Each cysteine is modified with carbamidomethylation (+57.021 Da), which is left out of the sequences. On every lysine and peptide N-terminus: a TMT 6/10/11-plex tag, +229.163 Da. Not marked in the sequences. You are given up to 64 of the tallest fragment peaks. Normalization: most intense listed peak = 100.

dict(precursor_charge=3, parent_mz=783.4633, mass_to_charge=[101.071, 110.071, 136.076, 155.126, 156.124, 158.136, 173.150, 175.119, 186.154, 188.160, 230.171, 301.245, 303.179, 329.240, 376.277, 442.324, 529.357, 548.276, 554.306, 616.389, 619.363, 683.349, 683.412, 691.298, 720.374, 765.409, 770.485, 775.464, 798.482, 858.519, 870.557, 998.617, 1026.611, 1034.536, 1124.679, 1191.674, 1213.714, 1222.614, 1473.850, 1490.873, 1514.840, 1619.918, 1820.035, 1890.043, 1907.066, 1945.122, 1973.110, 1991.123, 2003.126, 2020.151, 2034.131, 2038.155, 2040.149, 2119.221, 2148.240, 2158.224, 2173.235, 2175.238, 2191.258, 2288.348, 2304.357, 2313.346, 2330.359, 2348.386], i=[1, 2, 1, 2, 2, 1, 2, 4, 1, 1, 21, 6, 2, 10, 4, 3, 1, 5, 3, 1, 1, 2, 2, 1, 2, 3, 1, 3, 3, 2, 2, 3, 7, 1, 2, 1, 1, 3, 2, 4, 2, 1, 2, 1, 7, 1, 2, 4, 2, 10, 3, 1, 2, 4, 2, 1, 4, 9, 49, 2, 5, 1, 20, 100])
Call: VISSIEQKTERNEK
Estimated confidence: confident
Mods: only the fixed ones; Chemical formula: C93[13C]12H181N24[15N]3O32; Precursor error: +0.0 ppm; Bonds covered: 9 of 13; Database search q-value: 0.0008; Source protein: 14-3-3 protein beta/alpha (YWHAB, P31946); Location: 63-76; Observed mass: 2347.368 Da; Stretches of unproven order: Q7-E10, N12-E13
Explained peaks: immonium Q at 101.071 | cleaved tag at 230.171 | a1+ at 301.245 | b1+ at 329.240 | y1+ at 376.277 | b2+ at 442.324 | b3+ at 529.357 | b4+ at 616.389 | y3+ at 619.363 | y4+ at 775.464 | b6+ at 858.519 | y8-NH3+ at 1473.850 | y8+ at 1490.873 | y9+ at 1619.918 | y11+ at 1820.035 | y12-NH3+ at 1890.043 | y12+ at 1907.066 | a13+ at 1945.122 | b13+ at 1973.110 | y13-NH3+ at 2003.126 | y13+ at 2020.151 | precursor+ at 2348.386

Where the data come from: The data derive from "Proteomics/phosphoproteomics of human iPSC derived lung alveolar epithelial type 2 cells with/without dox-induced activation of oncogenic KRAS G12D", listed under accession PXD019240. Sampled organism(s): Homo sapiens. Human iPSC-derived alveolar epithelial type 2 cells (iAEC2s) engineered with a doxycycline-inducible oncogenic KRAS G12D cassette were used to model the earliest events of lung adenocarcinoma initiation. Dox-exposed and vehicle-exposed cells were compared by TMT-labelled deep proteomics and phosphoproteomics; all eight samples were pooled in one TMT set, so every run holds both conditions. Proteolytic enzyme: trypsin. Source instrument: Q Exactive HF-X. Peaks come from MaxQuant's processed lists, in which most multiply charged fragments are given as 1+.